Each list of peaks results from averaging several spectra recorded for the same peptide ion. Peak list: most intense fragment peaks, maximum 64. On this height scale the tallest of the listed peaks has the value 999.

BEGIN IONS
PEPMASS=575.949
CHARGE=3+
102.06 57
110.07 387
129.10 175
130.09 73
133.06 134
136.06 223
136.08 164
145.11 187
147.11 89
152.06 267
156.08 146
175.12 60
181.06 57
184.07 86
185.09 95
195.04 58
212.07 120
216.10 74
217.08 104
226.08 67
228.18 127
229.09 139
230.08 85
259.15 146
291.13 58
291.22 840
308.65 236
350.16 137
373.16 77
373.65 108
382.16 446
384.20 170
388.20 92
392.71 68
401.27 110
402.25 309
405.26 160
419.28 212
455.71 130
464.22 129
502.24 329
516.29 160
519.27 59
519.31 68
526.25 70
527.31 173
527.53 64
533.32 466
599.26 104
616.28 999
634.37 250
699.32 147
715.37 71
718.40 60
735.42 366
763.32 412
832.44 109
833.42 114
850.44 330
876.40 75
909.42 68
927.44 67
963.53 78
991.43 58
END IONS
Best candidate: (+144.10)-NENNM(+15.99)LDTTNQK(+144.10) (prob. 0.99)
Molecular formula: C63[13C]6H116N20[15N]2O27S
Explained intensity: 57%
Bond coverage: 11 of 11
Order not fixed by the main ion series: none
Fragment matches: 291.22 -> y1, 419.28 -> y2, 533.32 -> y3, 634.37 -> y4, 735.42 -> y5, 850.44 -> y6, 963.53 -> y7, 259.15 -> b1, 388.20 -> b2, 502.24 -> b3, 616.28 -> b4, 763.32 -> b5, 876.40 -> b6, 991.43 -> b7, 401.27 -> y2-H2O, 402.25 -> y2-NH3, 516.29 -> y3-NH3, 832.44 -> y6-H2O, 833.42 -> y6-NH3, 599.26 -> b4-NH3, 699.32 -> b5-CH4SO, 927.44 -> b7-CH4SO, 216.10 -> internal TN, 217.08 -> internal DT, 229.09 -> internal NN, 102.06 -> immonium E, 145.11 -> cleaved tag

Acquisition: The sample material stems from Plasmodium falciparum. Fragmentation by HCD.